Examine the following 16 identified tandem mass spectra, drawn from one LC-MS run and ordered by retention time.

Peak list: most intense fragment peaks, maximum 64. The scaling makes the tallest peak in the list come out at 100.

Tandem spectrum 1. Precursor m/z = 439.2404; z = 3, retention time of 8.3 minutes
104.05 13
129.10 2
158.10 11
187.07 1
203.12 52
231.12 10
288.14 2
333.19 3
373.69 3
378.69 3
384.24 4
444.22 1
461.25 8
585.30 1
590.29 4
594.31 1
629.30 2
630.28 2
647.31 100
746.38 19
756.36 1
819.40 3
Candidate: RNLIGSGGREEK
Est. probability: 90%
Next best: none
Mass error: -0.8 ppm; From protein: Peptide chain release factor 1 (prfA, B2UL99); Position in protein: 294-305; Observed mass: 1314.699 Da
Peak assignments:
ion	m/z
y8	819.40
b3	384.24
b11 2+	585.30
y1-H2O	129.10
Further peaks fit a co-eluting peptide: MVGEQTGR [z=2] - b2 231.12, b3 288.14, y3 333.19, y4 461.25, y5 590.29, y6 647.31, y7 746.38

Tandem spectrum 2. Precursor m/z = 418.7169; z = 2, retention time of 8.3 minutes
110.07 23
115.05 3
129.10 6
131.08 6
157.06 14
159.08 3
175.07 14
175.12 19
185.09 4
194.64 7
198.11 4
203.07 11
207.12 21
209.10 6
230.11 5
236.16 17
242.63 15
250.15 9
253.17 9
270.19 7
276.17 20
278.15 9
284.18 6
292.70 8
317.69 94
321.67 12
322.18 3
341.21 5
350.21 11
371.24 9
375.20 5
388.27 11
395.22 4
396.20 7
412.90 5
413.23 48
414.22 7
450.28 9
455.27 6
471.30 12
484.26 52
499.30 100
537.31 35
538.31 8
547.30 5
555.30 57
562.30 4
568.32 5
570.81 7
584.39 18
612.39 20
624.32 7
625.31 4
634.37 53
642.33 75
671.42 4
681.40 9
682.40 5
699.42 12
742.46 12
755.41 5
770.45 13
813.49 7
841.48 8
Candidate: SDPSKFR
Est. probability: 99%
Next best: none
Mass error: +0.5 ppm; From protein: Large ribosomal subunit assembly factor BipA (bipA, B2UQ24); Position in protein: 2-8; Observed mass: 835.419 Da
Peak assignments:
ion	m/z
y1	175.12
y3	450.28
y4	537.31
y5	634.37
y5 2+	317.69
y6 2+	375.20
b2	203.07
a2	175.07
Further peaks fit a co-eluting peptide: IRTQISAAHTR [z=3] - b2 270.19, y2 276.17, b3 371.24, y3 413.23, y4 484.26, b4 499.30, y5 555.30, b5 612.39, y6 642.33, b7 770.45, b8 841.48

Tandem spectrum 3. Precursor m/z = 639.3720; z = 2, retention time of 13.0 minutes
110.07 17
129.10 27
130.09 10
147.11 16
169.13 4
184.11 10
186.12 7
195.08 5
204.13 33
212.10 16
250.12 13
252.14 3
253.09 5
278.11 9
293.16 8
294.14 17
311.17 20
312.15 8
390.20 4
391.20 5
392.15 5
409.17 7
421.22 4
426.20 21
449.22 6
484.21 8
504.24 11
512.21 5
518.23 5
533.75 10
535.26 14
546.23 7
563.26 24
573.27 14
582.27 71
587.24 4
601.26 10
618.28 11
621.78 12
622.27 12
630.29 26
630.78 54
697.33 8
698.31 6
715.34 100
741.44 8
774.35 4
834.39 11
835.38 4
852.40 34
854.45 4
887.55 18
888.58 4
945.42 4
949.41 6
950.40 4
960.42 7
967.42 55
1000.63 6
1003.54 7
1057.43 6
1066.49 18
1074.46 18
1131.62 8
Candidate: NYLPRPVYKK
Est. probability: 90%
Next best: none
Mass error: +0.2 ppm; From protein: Glutamine synthetase catalytic region (Amuc_1258, B2URJ8); Position in protein: 32-41; Observed mass: 1276.729 Da
Peak assignments:
ion	m/z
y1	147.11
y7	887.55
y8	1000.63
b2	278.11
b3	391.20
b8	1003.54
b9	1131.62
y1-H2O	129.10
y1-NH3	130.09
a2	250.12

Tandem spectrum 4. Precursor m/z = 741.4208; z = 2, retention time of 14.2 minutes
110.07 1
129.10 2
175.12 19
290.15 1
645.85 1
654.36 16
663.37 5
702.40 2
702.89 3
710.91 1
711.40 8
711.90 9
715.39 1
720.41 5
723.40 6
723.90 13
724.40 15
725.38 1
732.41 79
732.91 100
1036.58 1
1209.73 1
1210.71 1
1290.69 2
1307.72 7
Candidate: RLSALGPGGLNRDR
Est. probability: 90%
Next best: none
Mass error: +3.2 ppm; From protein: DNA-directed RNA polymerase subunit beta (rpoB, B2UQY2); Position in protein: 463-476; Observed mass: 1480.827 Da
Peak assignments:
ion	m/z
y1	175.12
y2	290.15
y13 2+	663.37
b11	1036.58
b13	1307.72
b13 2+	654.36
b13-NH3	1290.69
b13-NH3 2+	645.85
precursor-H2O 2+	732.41
precursor-NH3 2+	732.91

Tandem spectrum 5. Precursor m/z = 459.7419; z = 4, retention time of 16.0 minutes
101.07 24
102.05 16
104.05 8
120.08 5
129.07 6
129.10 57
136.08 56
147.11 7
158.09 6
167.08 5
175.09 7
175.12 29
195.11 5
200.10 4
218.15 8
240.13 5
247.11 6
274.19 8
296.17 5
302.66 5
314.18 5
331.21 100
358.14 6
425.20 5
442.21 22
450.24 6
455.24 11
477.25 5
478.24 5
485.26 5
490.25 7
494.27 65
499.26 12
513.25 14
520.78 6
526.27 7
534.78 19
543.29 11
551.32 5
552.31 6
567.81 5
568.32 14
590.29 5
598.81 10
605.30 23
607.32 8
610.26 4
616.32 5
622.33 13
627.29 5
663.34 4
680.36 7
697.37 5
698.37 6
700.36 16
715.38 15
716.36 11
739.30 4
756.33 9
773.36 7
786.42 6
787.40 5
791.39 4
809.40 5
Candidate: EMKAANEKLAQQYGVR
Est. probability: 90%
Next best: none
Mass error: +1.4 ppm; From protein: Thioredoxin domain (Amuc_0147, B2ULU7); Position in protein: 91-106; Observed mass: 1834.938 Da
Peak assignments:
ion	m/z
y1	175.12
y2	274.19
y3	331.21
y4	494.27
y5	622.33
y1-NH3	158.09
y3-NH3	314.18
y4-NH3	477.25
y5-NH3	605.30
y13-H2O 2+	715.38
b4-H2O	442.21
b5-H2O	513.25
b6-H2O	627.29
b7-H2O	756.33
b9-H2O 2+	499.26
b10-H2O 2+	534.78
b11-H2O 2+	598.81
a1	102.05
precursor-H2O 4+	455.24
internal-AQ	200.10
imm Q	101.07
imm M	104.05
imm Y	136.08
Further peaks fit a co-eluting peptide: NRPSLEEFEKK [z=3] - y1 147.11, y4 551.32, b5 568.32, y5 680.36, b6 697.37, y6 809.40

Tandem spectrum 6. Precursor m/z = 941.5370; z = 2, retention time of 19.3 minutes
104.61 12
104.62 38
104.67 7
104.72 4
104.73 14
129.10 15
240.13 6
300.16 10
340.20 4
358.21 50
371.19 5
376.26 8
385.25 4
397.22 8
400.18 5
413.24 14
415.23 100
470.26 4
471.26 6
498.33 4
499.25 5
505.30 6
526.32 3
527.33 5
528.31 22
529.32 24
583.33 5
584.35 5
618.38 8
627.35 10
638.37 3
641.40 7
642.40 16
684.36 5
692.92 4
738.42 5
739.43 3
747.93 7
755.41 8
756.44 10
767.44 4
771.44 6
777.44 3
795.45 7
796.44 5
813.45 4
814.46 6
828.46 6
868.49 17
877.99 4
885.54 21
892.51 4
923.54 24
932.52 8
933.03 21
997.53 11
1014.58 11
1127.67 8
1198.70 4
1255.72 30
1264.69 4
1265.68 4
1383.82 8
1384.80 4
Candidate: VGVDQKGAIEPAVLEKTK
Est. probability: 99%
Next best: none
Mass error: +1.2 ppm; From protein: ATP-dependent 6-phosphofructokinase (pfkA, B2UL30); Position in protein: 83-100; Observed mass: 1881.059 Da
Peak assignments:
ion	m/z
y3	376.26
y4	505.30
y5	618.38
y8	885.54
y9	1014.58
y10	1127.67
y11	1198.70
y12	1255.72
y13	1383.82
y14 2+	756.44
b5	499.25
b6	627.35
b7	684.36
b8	755.41
b9	868.49
b10	997.53
b13	1264.69
y14-NH3 2+	747.93
a2	129.10
precursor-H2O 2+	932.52
precursor-NH3 2+	933.03
internal-AVLE	413.24

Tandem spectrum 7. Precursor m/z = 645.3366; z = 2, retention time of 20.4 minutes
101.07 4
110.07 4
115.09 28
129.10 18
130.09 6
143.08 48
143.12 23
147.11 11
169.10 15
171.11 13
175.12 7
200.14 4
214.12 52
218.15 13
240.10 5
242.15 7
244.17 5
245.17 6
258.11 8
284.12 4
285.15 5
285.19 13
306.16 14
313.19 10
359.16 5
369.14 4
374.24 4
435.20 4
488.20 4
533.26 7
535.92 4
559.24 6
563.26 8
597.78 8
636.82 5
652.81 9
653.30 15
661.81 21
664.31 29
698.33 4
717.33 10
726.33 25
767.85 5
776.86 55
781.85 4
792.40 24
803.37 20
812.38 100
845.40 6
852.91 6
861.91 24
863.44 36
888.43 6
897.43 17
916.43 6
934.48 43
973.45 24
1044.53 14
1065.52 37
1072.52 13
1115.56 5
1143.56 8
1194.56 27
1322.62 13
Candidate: NRYTYFAGVAK
Est. probability: 90%
Next best: none
Mass error: +1.7 ppm; From protein: Rubrerythrin (Amuc_2072, B2UPB0); Position in protein: 25-35; Observed mass: 1288.659 Da
Peak assignments:
ion	m/z
y1	147.11
y2	218.15
y4	374.24
b5	698.33
b6	845.40
b7	916.43
b8	973.45
b9	1072.52
b10	1143.56
y1-H2O	129.10
y1-NH3	130.09
y2-H2O	200.14
a9	1044.53
a10	1115.56
precursor-NH3 2+	636.82
Further peaks fit a co-eluting peptide: AAAVATEQEMAAKTQEMR [z=3] - b2 143.08, y1 175.12, b3 214.12, y2 306.16, b4 313.19, y3 435.20, y4 563.26, y5 664.31, y6 792.40, y7 863.44, y8 934.48, y9 1065.52, y10 1194.56, y11 1322.62

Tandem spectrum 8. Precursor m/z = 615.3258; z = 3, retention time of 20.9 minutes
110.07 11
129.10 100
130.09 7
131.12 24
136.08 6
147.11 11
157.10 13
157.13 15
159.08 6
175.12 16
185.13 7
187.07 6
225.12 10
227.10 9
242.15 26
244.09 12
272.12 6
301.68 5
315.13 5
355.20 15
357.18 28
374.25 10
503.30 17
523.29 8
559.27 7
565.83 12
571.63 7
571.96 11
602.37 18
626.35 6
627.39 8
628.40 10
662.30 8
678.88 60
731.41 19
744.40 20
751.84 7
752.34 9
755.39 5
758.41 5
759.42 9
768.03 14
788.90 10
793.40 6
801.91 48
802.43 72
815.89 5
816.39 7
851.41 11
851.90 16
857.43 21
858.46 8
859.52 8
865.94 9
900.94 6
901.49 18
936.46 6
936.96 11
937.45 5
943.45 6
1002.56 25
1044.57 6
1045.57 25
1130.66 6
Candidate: LQDMPEKTVAEVEAKR
Est. probability: 99%
Next best: none
Mass error: +2.5 ppm; From protein: Serine/threonine protein kinase (Amuc_0589, B2UPE9); Position in protein: 571-586; Observed mass: 1842.956 Da
Peak assignments:
ion	m/z
y1	175.12
y3	374.25
y4	503.30
y5	602.37
y5 2+	301.68
y6	731.41
y9	1002.56
y10	1130.66
y10 2+	565.83
y12 2+	678.88
y13 2+	744.40
y14 2+	801.91
y15 2+	865.94
b2	242.15
b3	357.18
b8	943.45
y14-NH3 2+	793.40
y15-NH3 2+	857.43
b2-NH3	225.12
internal-PE	227.10
internal-QD	244.09
internal-PEK	355.20
internal-PEKTVA	626.35

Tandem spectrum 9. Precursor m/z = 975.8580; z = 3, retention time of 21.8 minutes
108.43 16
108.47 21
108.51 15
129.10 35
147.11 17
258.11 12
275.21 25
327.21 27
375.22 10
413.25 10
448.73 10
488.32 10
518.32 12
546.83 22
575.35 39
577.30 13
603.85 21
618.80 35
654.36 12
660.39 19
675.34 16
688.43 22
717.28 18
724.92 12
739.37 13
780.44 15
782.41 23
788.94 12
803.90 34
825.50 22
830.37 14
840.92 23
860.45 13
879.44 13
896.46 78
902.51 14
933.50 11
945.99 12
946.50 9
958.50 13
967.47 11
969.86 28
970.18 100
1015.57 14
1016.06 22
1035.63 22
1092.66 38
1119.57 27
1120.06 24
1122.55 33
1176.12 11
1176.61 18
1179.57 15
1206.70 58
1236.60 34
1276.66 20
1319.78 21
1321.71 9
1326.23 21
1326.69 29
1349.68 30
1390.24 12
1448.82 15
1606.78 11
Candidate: AVRPTEQNPEGGIQEINGPIHISNVKK
Est. probability: 99%
Next best: none
Mass error: +1.8 ppm; From protein: Large ribosomal subunit protein uL24 (rplX, B2UQM2); Position in protein: 47-73; Observed mass: 2924.552 Da
Peak assignments:
ion	m/z
y1	147.11
y2	275.21
y4	488.32
y5	575.35
y6	688.43
y7	825.50
y7 2+	413.25
y9	1035.63
y9 2+	518.32
y10	1092.66
y10 2+	546.83
y11	1206.70
y11 2+	603.85
y12	1319.78
y12 2+	660.39
y13	1448.82
y13 2+	724.92
y14 2+	788.94
y17 2+	902.51
y19 2+	1015.57
b3	327.21
b6	654.36
b7	782.41
b8	896.46
b8 2+	448.73
b10	1122.55
b11	1179.57
b12	1236.60
b12 2+	618.80
b13	1349.68
b13 2+	675.34
b14 2+	739.37
b15	1606.78
b15 2+	803.90
b16 2+	860.45
b21 2+	1119.57
b22 2+	1176.12
b24 2+	1276.66
b26 2+	1390.24
y1-H2O	129.10
y14-NH3 2+	780.44
y18-NH3 2+	958.50
b8-NH3	879.44
precursor-H2O 3+	969.86
precursor-NH3 3+	970.18
internal-EQ	258.11

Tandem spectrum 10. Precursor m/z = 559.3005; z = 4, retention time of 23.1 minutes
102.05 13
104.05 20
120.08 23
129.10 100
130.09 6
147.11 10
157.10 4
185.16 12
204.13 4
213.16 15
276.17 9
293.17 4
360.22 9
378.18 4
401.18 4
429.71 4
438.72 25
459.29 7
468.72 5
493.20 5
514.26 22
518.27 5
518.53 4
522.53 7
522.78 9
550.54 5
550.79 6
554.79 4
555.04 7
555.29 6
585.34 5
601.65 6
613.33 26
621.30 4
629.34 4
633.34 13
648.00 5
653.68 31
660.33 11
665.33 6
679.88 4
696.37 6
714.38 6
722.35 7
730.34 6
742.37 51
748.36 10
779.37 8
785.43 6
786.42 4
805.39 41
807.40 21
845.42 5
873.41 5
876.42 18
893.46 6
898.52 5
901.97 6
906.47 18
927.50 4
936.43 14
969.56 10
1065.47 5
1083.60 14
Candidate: FKGVLFRPDIANPGTKDCAGK
Est. probability: 99%
Next best: none
Mass error: +2.3 ppm; From protein: Alpha-2-macroglobulin domain protein (Amuc_1565, B2ULJ9); Position in protein: 704-724; Observed mass: 2233.173 Da
Peak assignments:
ion	m/z
y1	147.11
y2	204.13
y4	378.18
y5	493.20
y6	621.30
y7	722.35
y8	779.37
y9	876.42
y9 2+	438.72
y16 2+	845.42
y17 2+	901.97
y17 3+	601.65
y19 3+	653.68
y20 3+	696.37
y20 4+	522.53
b2	276.17
b12 2+	679.88
y1-H2O	129.10
y1-NH3	130.09
y9-H2O 2+	429.71
y17-NH3 2+	893.46
precursor-H2O 4+	554.79
precursor-NH3 4+	555.04
imm F	120.08
y20 4+ iso1	522.78
precursor-NH3 4+ iso1	555.29
Further peaks fit a co-eluting peptide: VLVFAQGDAAK [z=2] - b2 213.16, b4 459.29, y7 660.33, y8 807.40, y9 906.47

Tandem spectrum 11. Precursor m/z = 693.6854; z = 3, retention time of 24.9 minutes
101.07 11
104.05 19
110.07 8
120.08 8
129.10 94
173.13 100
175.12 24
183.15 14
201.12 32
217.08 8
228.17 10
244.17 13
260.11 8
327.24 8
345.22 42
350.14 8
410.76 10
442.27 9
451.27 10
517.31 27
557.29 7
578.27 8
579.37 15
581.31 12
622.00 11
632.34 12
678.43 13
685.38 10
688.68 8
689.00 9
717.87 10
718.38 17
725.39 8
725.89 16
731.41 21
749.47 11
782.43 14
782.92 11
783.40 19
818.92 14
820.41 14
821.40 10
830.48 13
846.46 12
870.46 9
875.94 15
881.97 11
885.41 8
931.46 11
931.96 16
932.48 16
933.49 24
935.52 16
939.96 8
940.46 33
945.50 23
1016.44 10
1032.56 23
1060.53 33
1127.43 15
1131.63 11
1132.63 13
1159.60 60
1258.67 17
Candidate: TVENADGNFVVLNKNCSVR
Est. probability: 90%
Next best: none
Mass error: +6.2 ppm; From protein: DNA-directed RNA polymerase subunit beta' (rpoC, B2UQY1); Position in protein: 968-986; Observed mass: 2078.034 Da
Peak assignments:
ion	m/z
y1	175.12
y5	578.27
y7	820.41
y8	933.49
y9	1032.56
y10	1131.63
y13 2+	725.39
y17 2+	939.96
b2	201.12
a2	173.13
imm F	120.08
y10 iso1	1132.63
Further peaks fit a co-eluting peptide: KVVDDVVDGLTAR [z=2] - b2 228.17, b3 327.24, b4 442.27, y5 517.31, b5 557.29, y6 632.34, y7 731.41, b8 870.46, y9 945.50, y10 1060.53, y11 1159.60, y12 1258.67

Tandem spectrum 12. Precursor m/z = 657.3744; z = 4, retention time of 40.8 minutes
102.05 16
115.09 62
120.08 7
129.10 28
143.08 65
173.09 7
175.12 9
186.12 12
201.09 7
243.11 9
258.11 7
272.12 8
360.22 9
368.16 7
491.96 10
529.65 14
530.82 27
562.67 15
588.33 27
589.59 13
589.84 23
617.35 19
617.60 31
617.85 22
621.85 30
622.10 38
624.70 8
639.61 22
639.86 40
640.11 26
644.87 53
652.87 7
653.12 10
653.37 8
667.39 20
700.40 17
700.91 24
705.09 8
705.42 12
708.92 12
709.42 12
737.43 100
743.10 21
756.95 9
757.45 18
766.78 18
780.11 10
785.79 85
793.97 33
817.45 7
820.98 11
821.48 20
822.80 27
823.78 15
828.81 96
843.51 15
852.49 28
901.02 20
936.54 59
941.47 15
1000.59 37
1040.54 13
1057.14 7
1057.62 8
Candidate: AAEGANLKADVLGKLDVLEQFRLR
Est. probability: 99%
Next best: none
Mass error: +3.1 ppm; From protein: YicC family protein (Amuc_1488, B2UL37); Position in protein: 148-171; Observed mass: 2625.468 Da
Peak assignments:
ion	m/z
y1	175.12
y5 2+	360.22
y8 2+	530.82
y9 2+	588.33
y10 2+	644.87
y11 2+	708.92
y12 2+	737.43
y12 3+	491.96
y13 2+	793.97
y13 3+	529.65
y14 2+	843.51
y14 3+	562.67
y15 2+	901.02
y16 2+	936.54
y16 3+	624.70
y17 2+	1000.59
y17 3+	667.39
y18 3+	705.09
y19 3+	743.10
y20 3+	766.78
y21 3+	785.79
y21 4+	589.59
y22 3+	828.81
y22 4+	621.85
y23 3+	852.49
y23 4+	639.61
b2	143.08
b3	272.12
b10	941.47
b11	1040.54
y11-NH3 2+	700.40
a2	115.09
precursor-H2O 4+	652.87
internal-AE-CO	173.09
internal-GK	186.12
internal-AE	201.09
internal-GAN	243.11
internal-EQ	258.11
imm E	102.05
imm F	120.08
y21 4+ iso1	589.84
y22 4+ iso1	622.10
y23 4+ iso1	639.86
y23 4+ iso2	640.11
precursor-H2O 4+ iso1	653.12
y11-NH3 2+ iso1	700.91
y18 3+ iso1	705.42
y11 2+ iso1	709.42

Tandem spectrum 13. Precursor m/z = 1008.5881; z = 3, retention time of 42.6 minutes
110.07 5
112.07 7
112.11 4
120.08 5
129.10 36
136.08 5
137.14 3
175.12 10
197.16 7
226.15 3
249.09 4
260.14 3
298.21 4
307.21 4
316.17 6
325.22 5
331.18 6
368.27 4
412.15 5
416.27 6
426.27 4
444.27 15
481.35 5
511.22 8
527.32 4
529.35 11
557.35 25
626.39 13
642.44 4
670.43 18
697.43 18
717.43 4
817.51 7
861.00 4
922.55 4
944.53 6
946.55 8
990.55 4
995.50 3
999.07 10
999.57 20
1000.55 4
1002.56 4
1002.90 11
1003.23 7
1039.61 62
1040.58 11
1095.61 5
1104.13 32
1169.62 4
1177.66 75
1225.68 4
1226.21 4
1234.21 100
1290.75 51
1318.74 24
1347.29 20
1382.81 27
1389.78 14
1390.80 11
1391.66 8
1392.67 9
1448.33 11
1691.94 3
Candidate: KMALILFEPFIIHRLKELGYVHTVR
Est. probability: 90%
Next best: none
Mass error: +3.9 ppm; From protein: DNA-directed RNA polymerase subunit beta' (rpoC, B2UQY1); Position in protein: 375-399; Observed mass: 3022.742 Da
Peak assignments:
ion	m/z
y1	175.12
y8	944.53
y14 2+	861.00
y17 2+	1039.61
y18 2+	1104.13
y19 2+	1177.66
y20 2+	1234.21
y21 2+	1290.75
y22 2+	1347.29
y23 2+	1382.81
y24 2+	1448.33
b2	260.14
b3	331.18
b4	444.27
b5	557.35
b6	670.43
b7	817.51
b8	946.55
y18-NH3 2+	1095.61
y20-NH3 2+	1225.68
a4	416.27
a5	529.35
a6	642.44
precursor-NH3 3+	1002.90
internal-ALI	298.21
internal-MAL	316.17
imm H	110.07
imm F	120.08
imm Y	136.08

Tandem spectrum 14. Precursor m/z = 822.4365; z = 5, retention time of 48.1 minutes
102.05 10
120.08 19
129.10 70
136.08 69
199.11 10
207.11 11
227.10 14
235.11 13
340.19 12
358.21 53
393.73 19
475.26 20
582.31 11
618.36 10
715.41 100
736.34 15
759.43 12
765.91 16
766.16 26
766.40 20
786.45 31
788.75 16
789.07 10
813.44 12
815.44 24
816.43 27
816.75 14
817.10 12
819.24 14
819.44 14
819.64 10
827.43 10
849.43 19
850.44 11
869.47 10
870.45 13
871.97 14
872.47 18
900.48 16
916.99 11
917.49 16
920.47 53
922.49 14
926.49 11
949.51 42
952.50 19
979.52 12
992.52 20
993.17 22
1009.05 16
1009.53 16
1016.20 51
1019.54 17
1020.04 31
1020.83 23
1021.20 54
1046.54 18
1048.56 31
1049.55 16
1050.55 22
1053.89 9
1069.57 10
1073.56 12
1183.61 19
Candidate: RAYELCLAKPELLEIGYEIAGDRIEEAIYAPSKVER
Est. probability: 99%
Next best: none
Mass error: +2.7 ppm; From protein: Polyribonucleotide nucleotidyltransferase (pnp, B2UNA9); Position in protein: 230-265; Observed mass: 4107.146 Da
Peak assignments:
ion	m/z
y5	618.36
y6	715.41
y6 2+	358.21
y7	786.45
y7 2+	393.73
y8	949.51
y8 2+	475.26
y16 2+	916.99
y17 2+	952.50
y18 2+	1009.05
y19 2+	1073.56
y21 2+	1183.61
b6	736.34
b7	849.43
b8	920.47
b9	1048.56
b14 2+	815.44
b15 2+	871.97
b16 2+	900.48
b18 2+	1046.54
b22 3+	816.75
b27 3+	1016.20
b28 3+	1053.89
internal-PE-CO	199.11
internal-AY-CO	207.11
internal-PE	227.10
internal-AY	235.11
internal-PEL	340.19
internal-PELLE	582.31
imm E	102.05
imm Y	136.08
b15 2+ iso1	872.47
y16 2+ iso1	917.49

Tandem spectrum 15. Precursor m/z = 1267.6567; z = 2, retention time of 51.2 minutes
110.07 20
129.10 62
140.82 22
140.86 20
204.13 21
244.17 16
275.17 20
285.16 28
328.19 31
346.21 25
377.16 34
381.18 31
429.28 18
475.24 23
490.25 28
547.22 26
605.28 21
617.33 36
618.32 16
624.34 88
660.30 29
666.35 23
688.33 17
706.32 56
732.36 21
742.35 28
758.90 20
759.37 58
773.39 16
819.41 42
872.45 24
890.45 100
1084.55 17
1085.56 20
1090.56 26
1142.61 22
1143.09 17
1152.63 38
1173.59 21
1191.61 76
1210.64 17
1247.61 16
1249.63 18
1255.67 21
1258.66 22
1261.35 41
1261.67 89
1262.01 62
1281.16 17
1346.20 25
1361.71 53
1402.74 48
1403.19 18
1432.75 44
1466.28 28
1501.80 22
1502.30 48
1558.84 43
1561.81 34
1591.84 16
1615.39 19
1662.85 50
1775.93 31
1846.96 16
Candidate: VIDVM(+15.99)NALTEAGITTVALTDLKDD
Est. probability: 99%
Next best: none
Mass error: +6.1 ppm; From protein: Biopolymer transport protein ExbD/TolR (Amuc_0546, B2UP14); Position in protein: 129-152; Observed mass: 2533.299 Da
Peak assignments:
ion	m/z
y3	377.16
y4	490.25
y5	605.28
y6	706.32
y7	819.41
y8	890.45
y10	1090.56
y11	1191.61
y13	1361.71
y14	1432.75
y15	1561.81
y16	1662.85
y17	1775.93
y18	1846.96
b3	328.19
b6	688.33
b7	759.37
b8	872.45
b11	1173.59
b6-CH4SO	624.34
b7-NH3	742.35
b10-H2O	1084.55
precursor-H2O 2+	1258.66

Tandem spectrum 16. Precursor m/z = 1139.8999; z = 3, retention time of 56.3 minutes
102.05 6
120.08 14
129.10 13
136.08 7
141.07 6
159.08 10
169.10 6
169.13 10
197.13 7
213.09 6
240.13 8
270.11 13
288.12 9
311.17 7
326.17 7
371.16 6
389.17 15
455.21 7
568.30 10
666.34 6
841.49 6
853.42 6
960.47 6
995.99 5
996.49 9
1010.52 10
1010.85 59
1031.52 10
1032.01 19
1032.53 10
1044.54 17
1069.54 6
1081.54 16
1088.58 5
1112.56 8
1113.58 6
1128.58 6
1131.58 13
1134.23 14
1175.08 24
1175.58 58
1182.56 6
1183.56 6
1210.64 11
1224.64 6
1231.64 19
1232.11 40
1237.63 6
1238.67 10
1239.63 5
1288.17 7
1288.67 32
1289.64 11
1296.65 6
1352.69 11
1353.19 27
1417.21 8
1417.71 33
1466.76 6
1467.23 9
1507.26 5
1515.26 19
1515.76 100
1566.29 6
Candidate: GTETPVEELISTVAAAMKEEGADITATENAGRR
Est. probability: 90%
Next best: none
Mass error: +1.4 ppm; From protein: Small ribosomal subunit protein bS6 (rpsF, B2UL25); Position in protein: 14-46; Observed mass: 3416.678 Da
Peak assignments:
ion	m/z
y10	1088.58
y13 2+	666.34
y18 2+	960.47
y19 2+	995.99
y20 2+	1031.52
y22 2+	1131.58
y23 2+	1175.08
y24 2+	1231.64
y25 2+	1288.17
y26 2+	1352.69
y27 2+	1417.21
y28 2+	1466.76
y29 2+	1515.26
b2	159.08
b3	288.12
b4	389.17
b10	1069.54
b2-H2O	141.07
b3-H2O	270.11
b4-H2O	371.16
b12-H2O	1239.63
precursor-NH3 3+	1134.23
internal-PVE	326.17
internal-PVEE	455.21
internal-PVEEL	568.30
imm E	102.05
y19 2+ iso1	996.49
y20 2+ iso1	1032.01
y23 2+ iso1	1175.58
y26 2+ iso1	1353.19

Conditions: The sample was prepared from Akkermansia muciniphila ATCC BAA-835. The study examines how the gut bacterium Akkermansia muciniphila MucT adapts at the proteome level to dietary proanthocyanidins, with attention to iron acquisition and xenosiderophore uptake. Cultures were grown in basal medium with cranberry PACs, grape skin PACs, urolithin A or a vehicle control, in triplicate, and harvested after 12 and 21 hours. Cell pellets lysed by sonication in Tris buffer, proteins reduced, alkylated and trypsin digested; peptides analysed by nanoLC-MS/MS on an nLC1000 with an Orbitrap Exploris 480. Experimental condition: strain: MucT (ATCC BAA-835); material: cells; medium: basal medium; treatment: vehicle control; time: 21 h. The enzyme used for digestion was trypsin. Acquisition: HCD on Orbitrap Exploris 480.